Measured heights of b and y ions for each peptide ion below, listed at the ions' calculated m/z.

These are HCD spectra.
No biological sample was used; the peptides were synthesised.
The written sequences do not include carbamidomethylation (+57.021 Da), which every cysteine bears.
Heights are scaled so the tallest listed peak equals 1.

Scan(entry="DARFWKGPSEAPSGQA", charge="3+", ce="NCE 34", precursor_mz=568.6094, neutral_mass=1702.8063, peaks=[(1245.601, 0.090, "b11"), (1174.564, 0.056, "b10"), (1045.521, 0.067, "b9"), (861.437, 0.079, "b7"), (807.887, 0.090, "b15^2"), (804.415, 0.225, "b6"), (743.857, 0.225, "b14^2"), (715.347, 0.472, "b13^2"), (676.320, 0.596, "b5"), (671.831, 0.146, "b12^2"), (623.304, 1.000, "b11^2"), (587.786, 0.281, "b10^2"), (523.264, 0.101, "b9^2"), (490.241, 0.191, "b4"), (479.748, 0.034, "b8^2"), (459.220, 0.022, "y5"), (431.222, 0.056, "b7^2"), (343.172, 0.202, "b3"), (275.135, 0.034, "y3"), (218.114, 0.067, "y2"), (187.071, 0.079, "b2")])

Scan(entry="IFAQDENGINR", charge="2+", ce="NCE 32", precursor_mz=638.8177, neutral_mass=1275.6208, peaks=[(1163.544, 0.150, "y10"), (1016.476, 1.000, "y9"), (945.438, 0.330, "y8"), (875.389, 0.010, "b8"), (817.380, 0.530, "y7"), (702.353, 0.290, "y6"), (582.276, 0.050, "y10^2"), (575.282, 0.020, "b5"), (573.310, 0.180, "y5"), (508.741, 0.040, "y9^2"), (473.223, 0.060, "y8^2"), (460.255, 0.030, "b4"), (459.267, 0.130, "y4"), (402.246, 0.030, "y3"), (332.197, 0.120, "b3"), (289.162, 0.110, "y2"), (261.160, 0.550, "b2"), (175.119, 0.120, "y1")])

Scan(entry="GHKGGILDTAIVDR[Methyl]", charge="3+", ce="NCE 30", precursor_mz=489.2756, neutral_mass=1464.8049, peaks=[(950.505, 0.150, "b10"), (879.468, 0.060, "b9"), (803.426, 0.380, "y7"), (778.421, 0.120, "b8"), (688.399, 0.310, "y6"), (663.394, 0.130, "b7"), (587.351, 0.630, "y5"), (550.310, 0.250, "b6"), (532.298, 0.040, "b11^2"), (516.314, 1.000, "y4"), (475.756, 0.110, "b10^2"), (440.238, 0.110, "b9^2"), (437.226, 0.050, "b5"), (403.230, 0.880, "y3"), (389.714, 0.180, "b8^2"), (332.200, 0.040, "b7^2"), (323.183, 0.020, "b3"), (304.162, 0.150, "y2"), (294.179, 0.020, "y5^2"), (258.661, 0.080, "y4^2"), (195.088, 0.210, "b2"), (189.135, 0.350, "y1")])

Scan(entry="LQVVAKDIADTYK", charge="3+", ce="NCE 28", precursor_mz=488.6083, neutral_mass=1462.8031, peaks=[(1123.599, 0.020, "y10"), (1024.531, 0.160, "y9"), (953.494, 0.050, "y8"), (825.399, 0.200, "y7"), (754.446, 0.040, "b7"), (710.372, 0.070, "y6"), (611.838, 1.000, "y11^2"), (597.288, 0.150, "y5"), (562.303, 0.270, "y10^2"), (526.251, 0.060, "y4"), (512.769, 0.220, "y9^2"), (477.251, 0.120, "y8^2"), (411.224, 0.090, "y3"), (377.727, 0.010, "b7^2"), (341.218, 0.060, "b3"), (310.176, 0.070, "y2"), (242.150, 0.380, "b2"), (147.113, 0.050, "y1")])

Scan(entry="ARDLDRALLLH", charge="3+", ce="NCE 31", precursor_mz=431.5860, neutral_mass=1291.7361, peaks=[(571.283, 0.070, "b5"), (569.341, 0.390, "b10^2"), (533.306, 0.020, "y9^2"), (512.799, 0.440, "b9^2"), (475.793, 0.020, "y8^2"), (456.257, 0.160, "b4"), (399.714, 0.020, "b7^2"), (382.245, 0.010, "y3"), (364.196, 0.040, "b6^2"), (361.737, 0.040, "y6^2"), (343.172, 0.040, "b3"), (286.145, 0.030, "b5^2"), (269.161, 0.050, "y2"), (228.146, 0.010, "b2"), (156.077, 1.000, "y1")])

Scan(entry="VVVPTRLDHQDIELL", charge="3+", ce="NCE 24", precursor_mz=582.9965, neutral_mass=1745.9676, peaks=[(824.457, 0.050, "y14^2"), (808.444, 0.420, "b14^2"), (774.923, 0.360, "y13^2"), (751.902, 1.000, "b13^2"), (725.388, 0.250, "y12^2"), (687.380, 0.100, "b12^2"), (630.838, 0.090, "b11^2"), (573.325, 0.010, "b10^2"), (298.213, 0.050, "b3"), (245.186, 0.110, "y2"), (199.144, 0.220, "b2"), (132.102, 0.210, "y1")])

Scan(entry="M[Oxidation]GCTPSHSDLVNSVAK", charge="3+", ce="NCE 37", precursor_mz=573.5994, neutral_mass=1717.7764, peaks=[(1253.648, 0.120, "y12"), (1156.596, 0.140, "y11"), (1102.429, 0.110, "b10"), (1069.564, 0.170, "y10"), (989.345, 0.040, "b9"), (932.505, 0.740, "y9"), (845.473, 0.360, "y8"), (786.378, 0.050, "y15^2"), (730.446, 0.330, "y7"), (677.852, 0.130, "y13^2"), (627.328, 0.450, "y12^2"), (617.362, 0.390, "y6"), (578.801, 0.190, "y11^2"), (551.718, 0.040, "b10^2"), (535.285, 0.570, "y10^2"), (518.293, 0.690, "y5"), (495.176, 0.060, "b9^2"), (466.142, 0.030, "b4"), (404.250, 0.280, "y4"), (365.095, 0.210, "b3"), (317.218, 0.220, "y3"), (218.150, 1.000, "y2"), (205.064, 0.290, "b2"), (159.113, 0.110, "y3^2"), (147.113, 0.670, "y1")])

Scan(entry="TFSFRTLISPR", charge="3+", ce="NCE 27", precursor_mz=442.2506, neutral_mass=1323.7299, peaks=[(686.420, 0.010, "y6"), (612.348, 0.160, "y10^2"), (538.814, 1.000, "y9^2"), (495.298, 0.050, "y8^2"), (472.288, 0.030, "y4"), (359.204, 0.030, "y3"), (249.123, 0.040, "b2")])

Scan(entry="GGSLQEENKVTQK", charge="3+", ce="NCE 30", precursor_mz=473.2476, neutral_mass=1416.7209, peaks=[(1103.569, 0.057, "y9"), (975.511, 0.208, "y8"), (846.468, 0.132, "y7"), (717.425, 0.113, "y6"), (680.857, 0.038, "y12^2"), (652.346, 0.396, "y11^2"), (608.830, 0.623, "y10^2"), (603.382, 0.076, "y5"), (572.286, 0.019, "b11^2"), (552.288, 1.000, "y9^2"), (488.259, 0.434, "y8^2"), (475.287, 0.264, "y4"), (423.738, 0.076, "y7^2"), (376.219, 0.358, "y3"), (359.216, 0.151, "y6^2"), (315.166, 0.038, "b4"), (302.195, 0.019, "y5^2"), (275.171, 0.094, "y2"), (202.082, 0.226, "b3"), (147.113, 0.245, "y1"), (115.050, 0.226, "b2")])

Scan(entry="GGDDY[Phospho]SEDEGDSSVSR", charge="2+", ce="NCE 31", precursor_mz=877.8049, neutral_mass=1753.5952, peaks=[(1410.506, 0.140, "y12"), (1167.476, 1.000, "y11"), (1080.444, 0.490, "y10"), (1048.278, 0.040, "b9"), (951.401, 0.790, "y9"), (919.235, 0.090, "b8"), (836.374, 0.550, "y8"), (804.208, 0.050, "b7"), (763.270, 0.020, "y13^2"), (707.332, 0.860, "y7"), (675.166, 0.050, "b6"), (650.310, 0.160, "y6"), (588.134, 0.150, "b5"), (535.283, 0.500, "y5"), (448.251, 0.200, "y4"), (361.219, 0.110, "y3"), (345.104, 0.200, "b4"), (262.151, 0.380, "y2"), (230.077, 0.140, "b3"), (175.119, 0.110, "y1"), (115.050, 0.020, "b2")])

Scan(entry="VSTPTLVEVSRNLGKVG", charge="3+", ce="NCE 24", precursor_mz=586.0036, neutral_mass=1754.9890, peaks=[(828.968, 0.386, "y16^2"), (791.452, 0.023, "b15^2"), (785.452, 0.409, "y15^2"), (734.928, 1.000, "y14^2"), (698.408, 0.023, "b7"), (686.401, 0.091, "y13^2"), (635.878, 0.068, "y12^2"), (585.330, 0.068, "b11^2"), (579.336, 0.091, "y11^2"), (529.801, 0.045, "y10^2"), (465.280, 0.023, "y9^2"), (187.108, 0.136, "b2")])

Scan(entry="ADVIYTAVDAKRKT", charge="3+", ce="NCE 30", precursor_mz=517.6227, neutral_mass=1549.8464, peaks=[(1152.637, 0.020, "y10"), (989.574, 0.050, "y9"), (740.412, 0.150, "y13^2"), (682.898, 0.340, "y12^2"), (633.364, 0.700, "y11^2"), (576.822, 1.000, "y10^2"), (562.287, 0.010, "b5"), (495.291, 0.230, "y9^2"), (399.224, 0.030, "b4"), (286.140, 0.220, "b3"), (187.071, 0.130, "b2"), (120.066, 0.030, "y1")])